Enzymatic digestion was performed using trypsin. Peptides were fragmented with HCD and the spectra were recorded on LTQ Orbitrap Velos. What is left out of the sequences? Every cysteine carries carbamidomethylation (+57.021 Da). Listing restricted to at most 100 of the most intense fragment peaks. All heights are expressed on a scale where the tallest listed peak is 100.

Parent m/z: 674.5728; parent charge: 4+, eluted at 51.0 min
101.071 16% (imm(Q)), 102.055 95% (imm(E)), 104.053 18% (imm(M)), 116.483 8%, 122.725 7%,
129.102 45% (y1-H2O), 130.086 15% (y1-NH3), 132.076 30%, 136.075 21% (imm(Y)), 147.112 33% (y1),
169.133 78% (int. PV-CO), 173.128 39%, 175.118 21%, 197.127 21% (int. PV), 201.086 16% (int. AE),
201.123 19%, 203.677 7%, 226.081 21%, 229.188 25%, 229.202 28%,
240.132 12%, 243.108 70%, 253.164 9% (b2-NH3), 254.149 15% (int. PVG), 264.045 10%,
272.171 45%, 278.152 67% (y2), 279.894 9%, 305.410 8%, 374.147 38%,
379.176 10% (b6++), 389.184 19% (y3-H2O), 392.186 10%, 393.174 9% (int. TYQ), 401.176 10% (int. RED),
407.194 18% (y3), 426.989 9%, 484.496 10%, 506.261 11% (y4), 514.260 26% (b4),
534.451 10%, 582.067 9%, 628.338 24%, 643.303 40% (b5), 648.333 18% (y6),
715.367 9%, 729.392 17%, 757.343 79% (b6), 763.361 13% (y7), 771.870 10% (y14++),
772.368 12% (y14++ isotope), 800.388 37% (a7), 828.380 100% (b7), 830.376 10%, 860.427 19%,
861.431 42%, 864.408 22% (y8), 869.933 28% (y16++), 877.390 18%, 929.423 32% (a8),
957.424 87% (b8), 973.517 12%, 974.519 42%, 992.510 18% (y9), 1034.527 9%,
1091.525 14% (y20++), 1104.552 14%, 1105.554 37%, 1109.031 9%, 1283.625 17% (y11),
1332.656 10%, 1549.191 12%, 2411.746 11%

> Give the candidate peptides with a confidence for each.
{"LREDENAEPVGTTYQKTDAAVEMK": 0.90}

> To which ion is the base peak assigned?
m/z 828.380 is due to b7, that is, the first 7 residues (LREDENA), charge 1+.

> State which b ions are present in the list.
b4, b5, b6, b7 and b8.